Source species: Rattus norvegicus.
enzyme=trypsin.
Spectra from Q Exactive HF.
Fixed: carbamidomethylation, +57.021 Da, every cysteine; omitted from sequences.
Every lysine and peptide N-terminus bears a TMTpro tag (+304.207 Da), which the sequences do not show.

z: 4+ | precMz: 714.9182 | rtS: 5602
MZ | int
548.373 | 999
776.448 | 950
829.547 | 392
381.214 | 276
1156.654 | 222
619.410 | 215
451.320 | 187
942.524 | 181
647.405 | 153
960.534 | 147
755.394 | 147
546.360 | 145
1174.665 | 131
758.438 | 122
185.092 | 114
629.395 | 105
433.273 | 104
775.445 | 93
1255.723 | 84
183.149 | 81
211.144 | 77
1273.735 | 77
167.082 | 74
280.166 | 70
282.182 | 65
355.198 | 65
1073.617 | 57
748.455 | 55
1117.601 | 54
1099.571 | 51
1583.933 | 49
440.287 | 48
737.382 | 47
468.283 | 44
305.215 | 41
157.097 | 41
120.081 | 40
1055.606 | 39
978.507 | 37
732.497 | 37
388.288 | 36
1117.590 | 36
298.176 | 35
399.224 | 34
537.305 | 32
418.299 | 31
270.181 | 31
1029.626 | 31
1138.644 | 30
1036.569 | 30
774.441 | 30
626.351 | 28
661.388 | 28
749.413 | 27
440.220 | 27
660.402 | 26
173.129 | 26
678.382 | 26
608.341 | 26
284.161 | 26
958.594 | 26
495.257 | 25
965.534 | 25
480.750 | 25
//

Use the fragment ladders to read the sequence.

The precursor ion (m/z 714.9182, charge 4+) has a neutral mass of 2855.644 Da.

y ions in order from the C-terminus, measured from water plus a proton (19.018):
y1 451.320: +432.302 = K(+304.21)
y2 548.373: +97.053 = P
y3 619.410: +71.037 = A
y4 732.497: +113.087 = L/I
y5 829.547: +97.050 = P
y6 958.594: +129.047 = E
y7 1029.626: +71.032 = A
y 1583.933: +554.307 = a gap (residues unknown)
Last y -> MH+ (whole peptide): 1272.72 = a gap (residues unknown)

Starting from a proton (1.007), the b series reads from the N-terminus:
b1 433.273: +432.266 = Q with the terminal +304.21
b2 546.360: +113.087 = L/I
b3 647.405: +101.045 = T
b4 776.448: +129.043 = E
b6 960.534: +184.086 = a gap that could be P + S
b7 1073.617: +113.083 = L/I
b8 1174.665: +101.048 = T
b9 1273.735: +99.070 = V

What the steps support is QLTE[184.086 Da]LTV[554.307 Da]AEPLAPK; they leave the rest open. I and L are not distinguished.

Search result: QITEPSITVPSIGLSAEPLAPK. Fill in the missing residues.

184.086: PS, 184.085 by calculation
554.307: PSIGLS, 554.306 by calculation
The peptide's calculated mass is 2855.651 Da.

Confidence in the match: 99%
Labelled peaks: int(PS-CO) = 157.097, int(PS-H2O) = 167.082, int(PL-CO) = 183.149, int(PS) = 185.092, int(PL) = 211.144, int(PSI-H2O) = 280.166, int(PLA) = 282.182, int(VPS) = 284.161, int(PSI) = 298.176, whole tag = 305.215, int(PSIG) = 355.198, int(PSIT) = 399.224, b1+ = 433.273, y1+ = 451.320, int(PSIGL) = 468.283, b2+ = 546.360, y2+ = 548.373, y3+ = 619.410, b3-H2O+ = 629.395, b3+ = 647.405, y4+ = 732.497, a4+ = 748.455, b4-H2O+ = 758.438, b4+ = 776.448, y5+ = 829.547, b6-H2O+ = 942.524, y6+ = 958.594, b6+ = 960.534, y7+ = 1029.626, b7-H2O+ = 1055.606, b7+ = 1073.617, b8-H2O+ = 1156.654, b8+ = 1174.665, b9-H2O+ = 1255.723, b9+ = 1273.735, y13+ = 1583.933